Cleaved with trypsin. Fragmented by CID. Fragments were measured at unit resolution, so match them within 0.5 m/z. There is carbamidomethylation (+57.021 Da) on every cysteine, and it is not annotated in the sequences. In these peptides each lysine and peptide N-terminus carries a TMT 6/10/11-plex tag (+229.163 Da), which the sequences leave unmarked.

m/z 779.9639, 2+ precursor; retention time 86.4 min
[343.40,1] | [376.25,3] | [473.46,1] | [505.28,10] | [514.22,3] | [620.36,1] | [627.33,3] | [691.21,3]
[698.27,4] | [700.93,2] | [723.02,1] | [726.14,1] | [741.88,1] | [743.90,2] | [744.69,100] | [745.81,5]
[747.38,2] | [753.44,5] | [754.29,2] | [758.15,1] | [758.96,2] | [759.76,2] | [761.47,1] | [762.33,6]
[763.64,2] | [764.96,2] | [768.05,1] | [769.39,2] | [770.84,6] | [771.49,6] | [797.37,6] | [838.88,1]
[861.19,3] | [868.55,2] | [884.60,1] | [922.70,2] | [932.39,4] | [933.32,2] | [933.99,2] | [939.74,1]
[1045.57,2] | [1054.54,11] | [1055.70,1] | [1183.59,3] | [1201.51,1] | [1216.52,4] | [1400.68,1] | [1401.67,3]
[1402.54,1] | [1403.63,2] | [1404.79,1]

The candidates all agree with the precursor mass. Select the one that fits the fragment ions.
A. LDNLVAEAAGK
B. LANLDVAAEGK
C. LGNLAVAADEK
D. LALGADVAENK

LGNLAVAADEK, candidate C.

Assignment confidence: high, 99%
Labelled peaks: 376.25 y1+; 505.28 y2+; 514.22 b3+; 627.33 b4+; 691.21 y4+; 698.27 b5+; 762.33 y5+; 770.84 precursor-H2O++; 797.37 b6+; 868.55 b7+; 932.39 y7+; 933.32 y7+ M+1; 1054.54 b9+; 1055.70 b9+ M+1; 1183.59 b10+; 1216.52 y10+